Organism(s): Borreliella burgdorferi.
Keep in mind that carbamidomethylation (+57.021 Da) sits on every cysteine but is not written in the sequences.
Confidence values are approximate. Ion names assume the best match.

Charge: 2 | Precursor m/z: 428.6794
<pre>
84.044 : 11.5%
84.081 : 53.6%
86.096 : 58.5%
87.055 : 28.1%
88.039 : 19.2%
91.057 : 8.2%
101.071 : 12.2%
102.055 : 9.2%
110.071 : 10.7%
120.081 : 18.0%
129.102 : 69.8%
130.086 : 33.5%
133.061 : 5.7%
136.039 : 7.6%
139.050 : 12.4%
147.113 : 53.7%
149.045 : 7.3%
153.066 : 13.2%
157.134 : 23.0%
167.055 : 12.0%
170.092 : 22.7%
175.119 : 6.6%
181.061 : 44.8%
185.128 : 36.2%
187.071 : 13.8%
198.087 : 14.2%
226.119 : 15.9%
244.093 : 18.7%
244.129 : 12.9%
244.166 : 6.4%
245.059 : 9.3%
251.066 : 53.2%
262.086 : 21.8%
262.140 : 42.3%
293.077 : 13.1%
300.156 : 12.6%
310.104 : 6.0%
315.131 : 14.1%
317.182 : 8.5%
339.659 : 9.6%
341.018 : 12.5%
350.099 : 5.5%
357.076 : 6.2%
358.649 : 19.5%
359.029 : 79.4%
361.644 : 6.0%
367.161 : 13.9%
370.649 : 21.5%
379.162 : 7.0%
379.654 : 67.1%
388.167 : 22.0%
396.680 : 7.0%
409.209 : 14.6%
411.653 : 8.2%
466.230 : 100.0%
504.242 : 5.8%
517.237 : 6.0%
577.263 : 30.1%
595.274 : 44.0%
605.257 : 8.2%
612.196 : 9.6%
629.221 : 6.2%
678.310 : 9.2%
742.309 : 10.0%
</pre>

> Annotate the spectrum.
147.11,y1+
262.14,y2+
409.21,y3+
466.23,y4+
595.27,y5+
742.31,y6+
262.09,b2+
129.10,y1-H2O+
130.09,y1-NH3+
244.13,y2-H2O+
577.26,y5-H2O+
678.31,y6-CH4SO+
198.09,b2-CH4SO+
245.06,b2-NH3+
87.06,a1+
396.68,precursor-CH4SO++
84.04,Imm-E-H2O
84.08,Imm-K-NH3
88.04,Imm-D
102.06,Imm-E
120.08,Imm-F

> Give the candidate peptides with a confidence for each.
NM[+15.9949]EGFDK
Confidence: 0.99

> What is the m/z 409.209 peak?
The ion y3+ accounts for m/z 409.209: the last 3 residues (FDK), charge 1+.

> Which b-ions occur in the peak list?
b2.

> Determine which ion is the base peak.
mz=466.230; ion=y4+; description=the last 4 residues (GFDK), charge 1+

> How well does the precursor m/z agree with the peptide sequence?
The computed m/z is 428.6789; the error is therefore +1.1 ppm.